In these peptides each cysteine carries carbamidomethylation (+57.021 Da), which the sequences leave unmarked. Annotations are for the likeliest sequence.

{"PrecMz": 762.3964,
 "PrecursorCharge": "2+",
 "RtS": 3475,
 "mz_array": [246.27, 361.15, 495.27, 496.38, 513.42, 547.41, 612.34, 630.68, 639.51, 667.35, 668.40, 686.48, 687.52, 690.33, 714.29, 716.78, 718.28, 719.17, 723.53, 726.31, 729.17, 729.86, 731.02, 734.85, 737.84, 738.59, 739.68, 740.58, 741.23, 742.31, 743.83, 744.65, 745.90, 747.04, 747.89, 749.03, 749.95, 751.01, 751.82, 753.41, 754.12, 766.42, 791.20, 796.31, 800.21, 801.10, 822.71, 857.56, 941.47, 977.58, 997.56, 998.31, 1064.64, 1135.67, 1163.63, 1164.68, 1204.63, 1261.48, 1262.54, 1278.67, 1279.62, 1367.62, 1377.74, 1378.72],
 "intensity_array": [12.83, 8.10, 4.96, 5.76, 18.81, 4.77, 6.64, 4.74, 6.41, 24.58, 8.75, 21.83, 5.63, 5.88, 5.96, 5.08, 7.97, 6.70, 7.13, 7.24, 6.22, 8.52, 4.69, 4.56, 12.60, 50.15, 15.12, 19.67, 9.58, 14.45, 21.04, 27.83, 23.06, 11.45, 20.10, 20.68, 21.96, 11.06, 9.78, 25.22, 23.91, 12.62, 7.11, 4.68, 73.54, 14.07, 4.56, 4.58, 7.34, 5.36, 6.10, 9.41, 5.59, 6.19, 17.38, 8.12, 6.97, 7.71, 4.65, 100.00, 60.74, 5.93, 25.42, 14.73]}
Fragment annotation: 1278.67 (b11); 1279.62 (b11 iso1); 1377.74 (b12); 753.41 (parent-H2O(2+)); 667.35 (b5); 1163.63 (b10); 1378.72 (b12 iso1); 246.27 (y2); 766.42 (b6); 668.40 (b5 iso1); 1164.68 (b10 iso1); 361.15 (y3); 1204.63 (y11); 639.51 (a5); 1135.67 (a10); 1367.62 (y12); 1064.64 (b9); 977.58 (b8); 547.41 (y5); 857.56 (y8)
Rank 1: RYPSYVPNSVDVK, probability 99%
Modified residues: none; Elemental formula: C69H106N18O21; Calculated mass: 1522.7780 Da; Mass error: +0.2 ppm; Bonds covered: 9 of 12; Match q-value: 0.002; From protein: Serine/threonine-protein kinase KIN2 (KIN2, P13186); Residues: 714-726; Observed mass: 1522.778 Da

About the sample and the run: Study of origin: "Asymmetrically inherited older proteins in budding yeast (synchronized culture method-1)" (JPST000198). Sample from Saccharomyces cerevisiae. Sample details: material: mother cells; treatment: alpha-factor synchronization; time: one cell cycle after G1 release; fraction: fraction 20. Protein digestion was performed with trypsin. What were the spectra measured on? LTQ Orbitrap. Expect fragment mass errors of up to 0.5 m/z.